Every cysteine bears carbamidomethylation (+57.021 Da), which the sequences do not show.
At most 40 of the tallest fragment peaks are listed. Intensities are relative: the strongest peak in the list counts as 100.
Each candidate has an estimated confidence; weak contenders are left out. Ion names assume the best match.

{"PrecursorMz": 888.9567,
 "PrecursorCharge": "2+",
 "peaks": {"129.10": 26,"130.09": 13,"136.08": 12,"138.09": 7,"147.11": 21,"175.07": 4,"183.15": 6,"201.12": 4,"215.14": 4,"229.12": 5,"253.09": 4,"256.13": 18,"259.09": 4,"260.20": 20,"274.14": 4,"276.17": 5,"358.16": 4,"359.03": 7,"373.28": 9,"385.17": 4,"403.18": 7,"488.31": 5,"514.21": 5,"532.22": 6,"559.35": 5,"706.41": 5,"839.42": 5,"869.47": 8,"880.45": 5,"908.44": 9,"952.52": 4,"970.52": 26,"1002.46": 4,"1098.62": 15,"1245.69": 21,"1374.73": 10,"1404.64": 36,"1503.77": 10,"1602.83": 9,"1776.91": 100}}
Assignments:
precursor 1776.91
b12 1404.64
y1-H2O 129.10
y8 970.52
y1 147.11
y10 1245.69
y2 260.20
b3-H2O 256.13
y9 1098.62
y1-NH3 130.09
imm Y 136.08
y12 1503.77
y11 1374.73
y13 1602.83
y3 373.28
b8 908.44
y7 869.47
b4 403.18
b5 532.22
b5-H2O 514.21
y6 706.41
VE internal 229.12
precursor-NH3^2+ 880.45
FK internal 276.17
y5 559.35
y4 488.31
EE internal 259.09
b4-H2O 385.17
y8-H2O 952.52
b2 175.07
b3 274.14
VE-CO internal 201.12
VEE internal 358.16
Peptide: SSVEEFKTYFADILK - 99%
Modified residues: none | Mass error: +0.4 ppm | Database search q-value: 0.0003 | Neutral mass: 1775.899 Da | Order taken from the database: none

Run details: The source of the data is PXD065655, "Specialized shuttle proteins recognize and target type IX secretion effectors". The sample under study is from Flavobacterium johnsoniae. The sample: strain: CJ1827 (streptomycin-resistant derivative of ATCC 17061); material: cell lysate; medium: Casitone Yeast Extract (CYE); extract: anti-GFP co-immunoprecipitation after DSSO cross-linking. Protease used: trypsin. MS used: Q Exactive Plus. Peaks come from MaxQuant's processed lists, in which most multiply charged fragments are given as 1+.